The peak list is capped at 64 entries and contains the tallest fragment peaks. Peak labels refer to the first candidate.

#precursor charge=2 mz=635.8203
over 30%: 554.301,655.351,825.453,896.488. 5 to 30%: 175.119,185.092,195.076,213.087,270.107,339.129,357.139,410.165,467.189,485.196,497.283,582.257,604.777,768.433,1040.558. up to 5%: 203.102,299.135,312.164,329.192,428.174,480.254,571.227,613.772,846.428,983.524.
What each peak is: 175.119 is y1 +R | 329.192 is y3 +GP | 497.283 is y5 +PA | 554.301 is y6 +G | 655.351 is y7 +T | 768.433 is y8 +I | 825.453 is y9 +G | 896.488 is y10 +A | 983.524 is y11 +S | 312.164 is y3-NH3 | 480.254 is y5-NH3 | 213.087 is b2-H2O | 270.107 is b3-H2O | 357.139 is b4-H2O | 428.174 is b5-H2O | 485.196 is b6-H2O | 203.102 is a2
Likeliest peptide: ETGSAGITGPAGPR (0.99)
PTMs: none
Theoretical neutral mass: 1269.6313 Da
Error: -4.2 ppm
Explained intensity: 72%
Cleavages seen: 9 of 13
Cleavage: one end was not made by the enzyme

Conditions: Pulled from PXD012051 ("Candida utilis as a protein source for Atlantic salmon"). Sample species: Salmo salar. Conditions of this sample: material: blood plasma. Enzymatic digestion was performed using trypsin. The peptides were measured on Q Exactive.